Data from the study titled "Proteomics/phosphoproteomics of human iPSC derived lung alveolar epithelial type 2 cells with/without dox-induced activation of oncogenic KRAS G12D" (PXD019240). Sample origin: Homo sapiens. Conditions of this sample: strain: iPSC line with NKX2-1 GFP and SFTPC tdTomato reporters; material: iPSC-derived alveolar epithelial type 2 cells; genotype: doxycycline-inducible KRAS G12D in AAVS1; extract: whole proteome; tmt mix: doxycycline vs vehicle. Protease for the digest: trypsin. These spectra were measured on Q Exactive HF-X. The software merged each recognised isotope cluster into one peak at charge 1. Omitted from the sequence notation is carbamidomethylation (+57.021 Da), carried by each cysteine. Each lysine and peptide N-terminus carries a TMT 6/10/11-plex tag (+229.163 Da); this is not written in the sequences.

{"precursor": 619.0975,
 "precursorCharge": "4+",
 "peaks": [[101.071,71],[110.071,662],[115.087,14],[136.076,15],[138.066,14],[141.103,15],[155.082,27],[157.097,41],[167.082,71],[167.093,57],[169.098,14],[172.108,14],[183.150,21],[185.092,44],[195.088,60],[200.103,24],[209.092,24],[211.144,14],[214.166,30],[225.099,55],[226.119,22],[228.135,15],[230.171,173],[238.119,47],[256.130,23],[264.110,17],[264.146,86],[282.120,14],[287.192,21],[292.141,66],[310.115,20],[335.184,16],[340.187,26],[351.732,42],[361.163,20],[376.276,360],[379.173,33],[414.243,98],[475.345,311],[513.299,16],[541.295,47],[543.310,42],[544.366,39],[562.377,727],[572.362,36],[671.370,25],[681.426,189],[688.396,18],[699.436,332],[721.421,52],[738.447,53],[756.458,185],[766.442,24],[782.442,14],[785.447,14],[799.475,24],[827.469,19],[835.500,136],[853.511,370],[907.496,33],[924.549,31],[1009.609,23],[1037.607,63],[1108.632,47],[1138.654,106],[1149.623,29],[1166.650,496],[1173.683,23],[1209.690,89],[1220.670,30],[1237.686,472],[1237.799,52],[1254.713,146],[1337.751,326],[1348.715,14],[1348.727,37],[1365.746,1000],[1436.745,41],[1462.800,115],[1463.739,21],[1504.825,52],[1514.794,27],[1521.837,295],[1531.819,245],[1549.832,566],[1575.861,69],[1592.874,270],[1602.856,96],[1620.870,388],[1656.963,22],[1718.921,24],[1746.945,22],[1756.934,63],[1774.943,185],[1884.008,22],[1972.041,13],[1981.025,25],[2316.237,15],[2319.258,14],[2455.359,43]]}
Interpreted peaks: 101.071: imm. Q | 110.071: imm. H | 141.103: AP-CO internal | 155.082: PG internal | 157.097: PS-CO internal | 167.082: PS-H2O internal | 167.093: GH-CO internal | 169.098: AP internal | 172.108: AQ-CO internal | 183.150: PL-CO internal | 185.092: PS internal | 195.088: GH internal | 200.103: AQ internal | 211.144: PL internal | 225.099: HS internal | 226.119: QP internal | 230.171: tag ion | 238.119: PSA-H2O internal | 256.130: PSA internal | 264.110: GHS-H2O internal | 282.120: GHS internal | 287.192: b1 | 292.141: PGH internal | 340.187: PLE internal | 376.276: y1 | 379.173: PGHS internal | 414.243: b5++ | 475.345: y2 | 543.310: b3 | 544.366: y3-H2O | 562.377: y3 | 671.370: b4 | 681.426: y4-H2O | 699.436: y4 | 738.447: y5-H2O | 756.458: y5 | 799.475: a5 | 827.469: b5 | 835.500: y6-H2O | 853.511: y6 | 907.496: b6-NH3 | 924.549: y7 | 1009.609: a7 | 1037.607: b7 | 1108.632: y9 | 1138.654: a8 | 1149.623: b8-NH3 | 1166.650: b8 | 1209.690: a9 | 1220.670: b9-NH3 | 1237.686: b9 | 1337.751: a10 | 1348.715: b10-NH3 | 1365.746: b10 | 1462.800: b11 | 1521.837: a12 | 1531.819: b12-H2O | 1549.832: b12 | 1592.874: a13 | 1602.856: b13-H2O | 1620.870: b13 | 1746.945: a15 | 1756.934: b15-H2O | 1774.943: b15 | 1981.025: b17-H2O
Peptide candidates:
- GQQQRPLEAQPSAPGHSVK | very high
Precursor error: +0.2 ppm
From protein: Myocardin-related transcription factor B (MRTFB, Q9ULH7)
Neutral mass: 2472.361 Da
Residues whose order the peaks leave open: P6-L7